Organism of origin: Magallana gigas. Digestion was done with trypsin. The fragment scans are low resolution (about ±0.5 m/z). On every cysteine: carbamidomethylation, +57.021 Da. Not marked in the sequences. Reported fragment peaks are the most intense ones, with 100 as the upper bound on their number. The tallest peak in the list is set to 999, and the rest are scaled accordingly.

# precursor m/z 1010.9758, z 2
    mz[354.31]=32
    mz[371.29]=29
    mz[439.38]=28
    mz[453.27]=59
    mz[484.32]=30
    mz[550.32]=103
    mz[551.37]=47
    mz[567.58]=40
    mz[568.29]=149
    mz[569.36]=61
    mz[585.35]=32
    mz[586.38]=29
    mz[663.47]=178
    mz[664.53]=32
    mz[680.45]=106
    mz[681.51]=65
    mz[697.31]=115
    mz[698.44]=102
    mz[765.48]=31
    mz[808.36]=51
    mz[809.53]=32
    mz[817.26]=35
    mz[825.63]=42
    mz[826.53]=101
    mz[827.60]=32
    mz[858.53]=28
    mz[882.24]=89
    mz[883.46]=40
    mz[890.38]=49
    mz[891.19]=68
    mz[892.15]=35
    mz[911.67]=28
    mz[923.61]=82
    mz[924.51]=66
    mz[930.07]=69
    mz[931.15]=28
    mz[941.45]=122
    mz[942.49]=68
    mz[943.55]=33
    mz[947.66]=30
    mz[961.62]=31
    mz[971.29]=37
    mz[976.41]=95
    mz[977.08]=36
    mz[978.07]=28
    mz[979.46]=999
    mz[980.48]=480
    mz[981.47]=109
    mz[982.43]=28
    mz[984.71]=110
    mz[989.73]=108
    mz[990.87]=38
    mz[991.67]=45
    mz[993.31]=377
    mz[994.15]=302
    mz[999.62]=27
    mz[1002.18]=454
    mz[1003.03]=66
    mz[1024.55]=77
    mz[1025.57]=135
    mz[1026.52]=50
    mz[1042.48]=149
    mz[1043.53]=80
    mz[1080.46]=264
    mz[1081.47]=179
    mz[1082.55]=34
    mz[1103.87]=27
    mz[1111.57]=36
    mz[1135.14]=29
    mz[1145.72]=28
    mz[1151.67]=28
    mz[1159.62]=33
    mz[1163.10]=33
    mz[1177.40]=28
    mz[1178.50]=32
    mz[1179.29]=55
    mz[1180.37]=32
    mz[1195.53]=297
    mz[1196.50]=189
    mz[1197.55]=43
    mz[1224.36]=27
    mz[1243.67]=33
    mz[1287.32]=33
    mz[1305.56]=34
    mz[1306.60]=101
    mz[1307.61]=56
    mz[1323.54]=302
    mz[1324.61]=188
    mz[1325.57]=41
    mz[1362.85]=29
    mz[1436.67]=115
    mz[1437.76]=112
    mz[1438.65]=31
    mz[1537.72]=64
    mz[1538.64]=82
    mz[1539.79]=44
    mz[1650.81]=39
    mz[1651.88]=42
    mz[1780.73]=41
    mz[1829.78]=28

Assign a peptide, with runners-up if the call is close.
{"QIELTLQDTPGQEDYDR": "99%"}

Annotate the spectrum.
y8 979.46, y8 13C 980.48, precursor-18^2 1002.18, y11 1323.54, y10 1195.53, y9 1080.46, y10 13C 1196.50, y9 13C 1081.47, y4 or b5-17 568.29, b9 1042.48, b9-17 1025.57, b8 941.45, y5 697.31, y12 1436.67, y12 13C 1437.76, b6-18 680.45, y4-18 550.32, b6 698.44, b12-18 or y11-17 1306.60, b7 826.53, y7 882.24, b8-18 923.61, b9 13C 1043.53, b9-18 1024.55, b8 13C 942.49, y13 1537.72, y3 453.27, b9-17 13C 1026.52, y15^2 890.38, y4-18 13C 551.37, y14 13C 1651.88, y14 1650.81, a10 1111.57, y11-18 1305.56, b7 13C 827.60, b3-17 354.31, b5 585.35, b4 484.32, b3 371.29, y10-18 1177.40, b16-17 1829.78

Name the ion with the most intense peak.
m/z 979.46 is identified as y8, representing the last 8 residues (PGQEDYDR), charge 1+.

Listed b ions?
b3, b4, b5, b6, b7, b8 and b9.